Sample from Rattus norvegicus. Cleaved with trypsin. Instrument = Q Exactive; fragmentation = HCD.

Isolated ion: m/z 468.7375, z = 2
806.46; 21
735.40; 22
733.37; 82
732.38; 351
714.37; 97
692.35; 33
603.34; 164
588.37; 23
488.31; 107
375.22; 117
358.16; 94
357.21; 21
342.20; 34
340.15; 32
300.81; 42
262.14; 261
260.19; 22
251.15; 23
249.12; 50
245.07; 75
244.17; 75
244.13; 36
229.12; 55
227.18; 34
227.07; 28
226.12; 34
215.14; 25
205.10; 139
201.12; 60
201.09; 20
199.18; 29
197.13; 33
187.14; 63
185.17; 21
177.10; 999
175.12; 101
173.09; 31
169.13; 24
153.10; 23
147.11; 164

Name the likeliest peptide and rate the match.
GFEDLLDK [firm]

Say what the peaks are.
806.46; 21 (?)
735.40; 22 (?)
733.37; 82 (?)
732.38; 351 (y6)
714.37; 97 (y6-H2O)
692.35; 33 (?)
603.34; 164 (y5)
588.37; 23 (?)
488.31; 107 (y4)
375.22; 117 (y3)
358.16; 94 (int EDL)
357.21; 21 (y3-H2O)
342.20; 34 (int DLL)
340.15; 32 (int EDL-H2O)
300.81; 42 (?)
262.14; 261 (y2)
260.19; 22 (?)
251.15; 23 (?)
249.12; 50 (?)
245.07; 75 (?)
244.17; 75 (?)
244.13; 36 (y2-H2O)
229.12; 55 (int DL)
227.18; 34 (int LL)
227.07; 28 (?)
226.12; 34 (?)
215.14; 25 (?)
205.10; 139 (b2)
201.12; 60 (int DL-CO)
201.09; 20 (?)
199.18; 29 (int LL-CO)
197.13; 33 (?)
187.14; 63 (?)
185.17; 21 (?)
177.10; 999 (a2)
175.12; 101 (?)
173.09; 31 (?)
169.13; 24 (?)
153.10; 23 (?)
147.11; 164 (y1)